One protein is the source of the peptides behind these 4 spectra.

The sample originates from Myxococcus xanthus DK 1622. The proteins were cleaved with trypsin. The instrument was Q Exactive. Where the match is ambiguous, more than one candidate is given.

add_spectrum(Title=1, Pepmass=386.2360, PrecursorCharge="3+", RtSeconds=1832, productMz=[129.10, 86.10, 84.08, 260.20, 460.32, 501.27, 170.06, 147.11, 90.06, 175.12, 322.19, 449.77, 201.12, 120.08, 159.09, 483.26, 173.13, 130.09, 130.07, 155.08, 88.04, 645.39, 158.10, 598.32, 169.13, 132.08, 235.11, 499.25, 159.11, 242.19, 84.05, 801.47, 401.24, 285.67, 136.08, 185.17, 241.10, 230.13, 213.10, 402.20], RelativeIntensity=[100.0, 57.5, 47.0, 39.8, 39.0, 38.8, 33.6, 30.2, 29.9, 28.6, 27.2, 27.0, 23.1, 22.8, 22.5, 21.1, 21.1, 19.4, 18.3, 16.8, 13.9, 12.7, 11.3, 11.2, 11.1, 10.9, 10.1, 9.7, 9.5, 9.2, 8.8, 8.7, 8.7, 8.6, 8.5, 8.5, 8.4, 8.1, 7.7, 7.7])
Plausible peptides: {"DGTKVPVSILK": "confident"}
Ions assigned:
m/z 129.10: y_1-18
m/z 86.10: imm L/I
m/z 84.08: imm K-17
m/z 260.20: y_2
m/z 460.32: y_4
m/z 501.27: b_5
m/z 147.11: y_1
m/z 483.26: b_5-18
m/z 130.09: y_1-17
m/z 88.04: a_1
m/z 598.32: b_6
m/z 242.19: y_2-18
m/z 402.20: b_4

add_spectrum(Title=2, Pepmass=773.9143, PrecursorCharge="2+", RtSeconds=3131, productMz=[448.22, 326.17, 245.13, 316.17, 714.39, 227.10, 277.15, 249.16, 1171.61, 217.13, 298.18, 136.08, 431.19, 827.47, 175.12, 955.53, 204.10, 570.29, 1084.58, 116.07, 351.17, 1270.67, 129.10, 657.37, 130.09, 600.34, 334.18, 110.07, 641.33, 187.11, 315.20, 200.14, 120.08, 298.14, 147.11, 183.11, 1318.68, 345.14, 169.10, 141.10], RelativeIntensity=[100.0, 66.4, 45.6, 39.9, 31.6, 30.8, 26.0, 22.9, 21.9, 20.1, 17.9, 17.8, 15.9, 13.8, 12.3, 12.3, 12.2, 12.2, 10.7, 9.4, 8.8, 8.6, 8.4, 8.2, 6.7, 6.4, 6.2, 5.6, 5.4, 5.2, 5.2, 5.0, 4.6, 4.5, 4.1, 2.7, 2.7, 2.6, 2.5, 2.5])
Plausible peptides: {"LYVSEQLGGPSQLR": "confident"}
Ions assigned:
m/z 714.39: y_7
m/z 277.15: b_2
m/z 249.16: a_2
m/z 1171.61: y_11
m/z 136.08: imm Y
m/z 827.47: y_8
m/z 175.12: y_1
m/z 955.53: y_9
m/z 1084.58: y_10
m/z 1270.67: y_12
m/z 657.37: y_6
m/z 600.34: y_5
m/z 345.14: internal-SEQ

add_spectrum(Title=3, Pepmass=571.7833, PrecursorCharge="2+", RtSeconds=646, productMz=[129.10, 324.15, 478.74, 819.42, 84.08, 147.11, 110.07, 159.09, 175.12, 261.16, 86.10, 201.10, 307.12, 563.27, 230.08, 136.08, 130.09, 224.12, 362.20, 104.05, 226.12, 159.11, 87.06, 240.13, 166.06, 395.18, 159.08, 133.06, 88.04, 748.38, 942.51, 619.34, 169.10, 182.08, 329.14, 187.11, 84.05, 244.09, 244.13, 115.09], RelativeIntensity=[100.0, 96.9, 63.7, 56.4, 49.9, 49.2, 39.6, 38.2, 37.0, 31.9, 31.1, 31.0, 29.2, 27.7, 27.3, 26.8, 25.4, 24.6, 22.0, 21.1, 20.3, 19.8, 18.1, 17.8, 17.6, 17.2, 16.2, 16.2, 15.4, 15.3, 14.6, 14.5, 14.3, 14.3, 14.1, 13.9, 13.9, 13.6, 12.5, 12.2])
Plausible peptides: {"WHAEGSLTNK": "confident"}
Ions assigned:
m/z 129.10: y_1-18
m/z 324.15: b_2
m/z 478.74: y_9(2+)
m/z 819.42: y_8
m/z 84.08: imm K-17
m/z 147.11: y_1
m/z 110.07: imm H
m/z 159.09: imm W
m/z 261.16: y_2
m/z 86.10: imm L/I
m/z 563.27: precursor-17(2+)
m/z 130.09: y_1-17
m/z 362.20: y_3
m/z 87.06: imm N
m/z 395.18: b_3
m/z 748.38: y_7
m/z 619.34: y_6
m/z 84.05: imm E-18
m/z 244.13: y_2-17

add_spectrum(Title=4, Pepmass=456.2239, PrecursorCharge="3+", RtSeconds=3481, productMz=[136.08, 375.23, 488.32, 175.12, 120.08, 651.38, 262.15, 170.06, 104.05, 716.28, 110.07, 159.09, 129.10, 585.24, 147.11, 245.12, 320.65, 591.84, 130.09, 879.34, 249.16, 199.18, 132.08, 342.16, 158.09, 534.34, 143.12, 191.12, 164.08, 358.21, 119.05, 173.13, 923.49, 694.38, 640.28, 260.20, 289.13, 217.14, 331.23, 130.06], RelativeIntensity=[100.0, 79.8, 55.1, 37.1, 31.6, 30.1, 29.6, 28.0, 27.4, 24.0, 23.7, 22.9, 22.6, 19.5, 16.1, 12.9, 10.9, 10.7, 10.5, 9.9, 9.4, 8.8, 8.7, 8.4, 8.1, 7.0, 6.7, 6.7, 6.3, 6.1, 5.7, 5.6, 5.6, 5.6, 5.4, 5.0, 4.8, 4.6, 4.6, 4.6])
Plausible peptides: {"FGHDGAMYLLSR": "confident"}
Ions assigned:
m/z 136.08: imm Y
m/z 375.23: y_3
m/z 488.32: y_4
m/z 175.12: y_1
m/z 120.08: imm F
m/z 651.38: y_5
m/z 262.15: y_2
m/z 104.05: imm M
m/z 716.28: b_7
m/z 110.07: imm H
m/z 585.24: b_6
m/z 245.12: y_2-17
m/z 879.34: b_8
m/z 342.16: b_3
m/z 158.09: y_1-17
m/z 358.21: y_3-17

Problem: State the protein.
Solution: prolyl oligopeptidase (MXAN_3129, Q1D7P1).

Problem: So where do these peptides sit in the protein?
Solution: FGHDGAMYLLSR (322-333), LYVSEQLGGPSQLR (375-388), DGTKVPVSILK (469-479), WHAEGSLTNK (536-545).

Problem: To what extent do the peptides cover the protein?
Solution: Coverage = 47/735 residues = 6%.